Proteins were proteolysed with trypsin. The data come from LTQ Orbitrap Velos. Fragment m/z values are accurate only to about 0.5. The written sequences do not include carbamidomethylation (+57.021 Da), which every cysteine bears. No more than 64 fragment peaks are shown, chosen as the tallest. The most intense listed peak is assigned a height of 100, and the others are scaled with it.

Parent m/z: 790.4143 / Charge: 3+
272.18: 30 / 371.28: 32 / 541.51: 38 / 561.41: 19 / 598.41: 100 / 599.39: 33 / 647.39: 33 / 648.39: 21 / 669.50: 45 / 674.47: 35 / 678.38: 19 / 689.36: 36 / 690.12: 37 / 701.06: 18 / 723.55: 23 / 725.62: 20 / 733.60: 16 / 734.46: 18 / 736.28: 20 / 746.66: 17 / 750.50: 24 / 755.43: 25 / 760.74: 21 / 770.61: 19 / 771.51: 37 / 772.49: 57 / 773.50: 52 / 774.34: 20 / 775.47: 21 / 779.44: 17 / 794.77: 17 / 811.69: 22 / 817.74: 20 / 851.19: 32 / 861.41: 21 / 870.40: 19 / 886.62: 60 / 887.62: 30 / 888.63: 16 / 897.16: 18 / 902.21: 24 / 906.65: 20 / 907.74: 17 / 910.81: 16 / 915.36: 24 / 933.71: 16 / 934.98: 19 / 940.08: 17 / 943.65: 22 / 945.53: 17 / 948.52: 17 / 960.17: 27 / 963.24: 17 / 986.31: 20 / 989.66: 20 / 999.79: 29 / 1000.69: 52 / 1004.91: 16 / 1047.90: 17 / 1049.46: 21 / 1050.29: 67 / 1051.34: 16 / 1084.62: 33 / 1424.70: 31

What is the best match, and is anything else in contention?
FGGDLALTMGTFGGVYIAGGIVPR (near certain, 99%)

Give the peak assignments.
272.18 y2, 371.28 y3, 541.51 y5, 561.41 b6, 598.41 y6, 599.39 y6 isotope, 669.50 y7, 674.47 b7, 723.55 y15-H2O++, 775.47 b8, 851.19 b17++, 886.62 b18++, 943.65 b20++, 945.53 y9 or b10-H2O, 1049.46 b22++, 1084.62 y11-NH3, 1424.70 b15

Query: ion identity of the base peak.
m/z 598.41 corresponds to y6, i.e. the last 6 residues (GGIVPR), charge 1+.

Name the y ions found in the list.
y2, y3, y5, y6 and y7.

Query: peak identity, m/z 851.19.
m/z 851.19 is assigned as b17++, that is, the first 17 residues (FGGDLALTMGTFGGVYI), charge 2+.